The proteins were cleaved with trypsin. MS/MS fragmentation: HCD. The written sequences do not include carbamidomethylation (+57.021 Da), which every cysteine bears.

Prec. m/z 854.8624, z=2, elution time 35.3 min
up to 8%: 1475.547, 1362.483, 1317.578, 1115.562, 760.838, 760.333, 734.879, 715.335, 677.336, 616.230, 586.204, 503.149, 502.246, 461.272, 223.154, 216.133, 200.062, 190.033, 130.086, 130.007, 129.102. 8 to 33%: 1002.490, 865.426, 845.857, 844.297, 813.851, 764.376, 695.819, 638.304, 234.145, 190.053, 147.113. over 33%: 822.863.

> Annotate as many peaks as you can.
y1 +K at 147.113 | y2 +S at 234.145 | y4 +NL at 461.272 | y6 +SE at 677.336 | y7 +S at 764.376 | y8 +T at 865.426 | y9 +H at 1002.490 | y10 +L at 1115.562 | y11^2 +C at 638.304 | y12^2 +D at 695.819 | y13^2 +E at 760.333 | b1 +[Acetyl]-M[Oxidation] at 190.053 | b6 at 844.297 | b11 at 1362.483 | y1-H2O at 129.102 | y1-NH3 at 130.086 | y2-H2O at 216.133 | parent-CH4SO^2 at 822.863 | parent-H2O^2 at 845.857 | y13^2 M+1 at 760.838

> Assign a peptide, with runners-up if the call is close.
- [Acetyl]-M[Oxidation]EDCLHTSSENLSK, probability 0.99

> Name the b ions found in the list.
b1, b6 and b11.

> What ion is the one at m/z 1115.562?
The ion y10 gives the peak at m/z 1115.562; it corresponds to the last 10 residues (LHTSSENLSK), charge 1+.

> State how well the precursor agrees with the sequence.
Against the calculated m/z of 854.8613, the error is +1.3 ppm.

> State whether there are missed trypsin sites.
Count: 0.